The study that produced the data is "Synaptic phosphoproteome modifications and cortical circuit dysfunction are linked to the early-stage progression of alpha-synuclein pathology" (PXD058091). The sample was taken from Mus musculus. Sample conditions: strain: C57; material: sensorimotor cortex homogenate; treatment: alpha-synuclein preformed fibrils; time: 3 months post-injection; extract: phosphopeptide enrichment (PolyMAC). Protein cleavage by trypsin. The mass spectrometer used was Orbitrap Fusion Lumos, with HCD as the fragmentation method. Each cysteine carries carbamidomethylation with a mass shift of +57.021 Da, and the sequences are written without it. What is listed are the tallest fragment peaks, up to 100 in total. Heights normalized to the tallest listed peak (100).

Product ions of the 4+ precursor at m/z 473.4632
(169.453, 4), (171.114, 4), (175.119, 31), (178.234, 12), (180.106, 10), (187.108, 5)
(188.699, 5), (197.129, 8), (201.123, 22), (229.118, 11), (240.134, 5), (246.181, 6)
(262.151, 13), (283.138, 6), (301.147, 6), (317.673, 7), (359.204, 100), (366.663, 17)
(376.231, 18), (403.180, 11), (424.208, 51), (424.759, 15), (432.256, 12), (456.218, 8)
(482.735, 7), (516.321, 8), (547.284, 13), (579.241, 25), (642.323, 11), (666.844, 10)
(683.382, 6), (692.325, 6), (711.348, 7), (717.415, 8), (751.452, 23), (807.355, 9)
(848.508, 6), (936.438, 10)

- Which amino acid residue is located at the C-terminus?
  That is arginine (R).

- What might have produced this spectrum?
  DGKYDLDFKS[Phospho]PADPSR
Certainty: 99%

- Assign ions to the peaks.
  175.119 y1, 262.151 y2, 359.204 y3, 180.106 y3^2+, 642.323 y6, 301.147 b3, 579.241 b5, 692.325 b6, 807.355 b7, 456.218 y4-18, 711.348 y7-98, 283.138 b3-18, 201.123 internal-DL-28, 229.118 internal-DL

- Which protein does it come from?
  Gamma-enolase (Eno2, P17183), residues 254 to 269.

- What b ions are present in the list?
  b3, b5, b6 and b7.

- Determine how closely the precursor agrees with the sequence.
  The mass error is +2.1 ppm, as the calculated m/z is 473.4622.

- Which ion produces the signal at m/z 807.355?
  The identity of the m/z 807.355 peak is b7: the first 7 residues (DGKYDLD), charge 1+.